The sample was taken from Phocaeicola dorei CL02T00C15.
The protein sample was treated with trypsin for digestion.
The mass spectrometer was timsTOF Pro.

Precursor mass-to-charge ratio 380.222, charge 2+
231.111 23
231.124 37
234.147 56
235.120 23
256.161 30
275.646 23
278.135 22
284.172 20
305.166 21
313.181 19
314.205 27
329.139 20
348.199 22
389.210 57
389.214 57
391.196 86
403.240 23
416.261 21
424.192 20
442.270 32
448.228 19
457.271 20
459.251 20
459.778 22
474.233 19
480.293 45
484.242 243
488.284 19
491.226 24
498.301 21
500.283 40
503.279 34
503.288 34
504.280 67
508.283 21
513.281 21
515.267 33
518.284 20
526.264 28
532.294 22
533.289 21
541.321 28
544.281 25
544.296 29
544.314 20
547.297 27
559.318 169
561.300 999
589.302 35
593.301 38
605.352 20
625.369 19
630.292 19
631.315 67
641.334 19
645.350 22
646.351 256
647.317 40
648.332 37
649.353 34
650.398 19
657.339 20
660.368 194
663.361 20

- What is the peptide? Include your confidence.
  VVGIESR
Est. probability: 98%
Could also be: none in contention

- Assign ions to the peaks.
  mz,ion
256.161,b3
391.196,y3
498.301,b5
504.280,y4
544.281,y5-NH3
561.300,y5
660.368,y6

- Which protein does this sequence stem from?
  Adenine phosphoribosyltransferase (apt, A0A5C6LHI2), residues 55 to 61.

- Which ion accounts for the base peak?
  m/z: 561.300 | Ion: y5 | Description: the last 5 residues (GIESR), charge 1+